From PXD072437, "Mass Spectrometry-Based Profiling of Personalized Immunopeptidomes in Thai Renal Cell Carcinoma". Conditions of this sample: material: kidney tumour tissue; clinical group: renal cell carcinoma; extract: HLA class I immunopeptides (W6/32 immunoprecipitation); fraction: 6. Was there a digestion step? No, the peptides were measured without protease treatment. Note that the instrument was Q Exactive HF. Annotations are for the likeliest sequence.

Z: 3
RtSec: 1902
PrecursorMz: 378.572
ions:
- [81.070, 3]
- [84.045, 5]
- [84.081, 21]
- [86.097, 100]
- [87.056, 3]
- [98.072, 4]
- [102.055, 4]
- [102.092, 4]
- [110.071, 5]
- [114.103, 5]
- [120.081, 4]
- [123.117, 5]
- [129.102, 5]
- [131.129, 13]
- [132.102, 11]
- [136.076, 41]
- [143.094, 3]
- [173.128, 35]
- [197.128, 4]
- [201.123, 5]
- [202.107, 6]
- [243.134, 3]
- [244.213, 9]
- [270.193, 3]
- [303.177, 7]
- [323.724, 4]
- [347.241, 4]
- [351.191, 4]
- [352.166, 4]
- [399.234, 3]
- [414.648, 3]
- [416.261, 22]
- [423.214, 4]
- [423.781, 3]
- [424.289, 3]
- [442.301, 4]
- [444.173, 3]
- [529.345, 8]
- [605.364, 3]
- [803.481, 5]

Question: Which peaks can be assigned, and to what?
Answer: 132.102 (y1 +L), 416.261 (y3 +QR), 529.345 (y4 +I), 442.301 (b4), 605.364 (b5 +Y), 270.193 (y2-H2O), 399.234 (y3-NH3), 424.289 (b4-H2O), 173.128 (internal-LS-CO), 201.123 (internal-LS), 84.045 (immonium Q-NH3), 84.081 (immonium K-NH3), 86.097 (immonium L/I), 136.076 (immonium Y)

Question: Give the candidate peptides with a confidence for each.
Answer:
* KLLSYIQRL, 0.98

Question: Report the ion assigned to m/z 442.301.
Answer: The peak at m/z 442.301 belongs to b4, i.e. the first 4 residues (KLLS), charge 1+.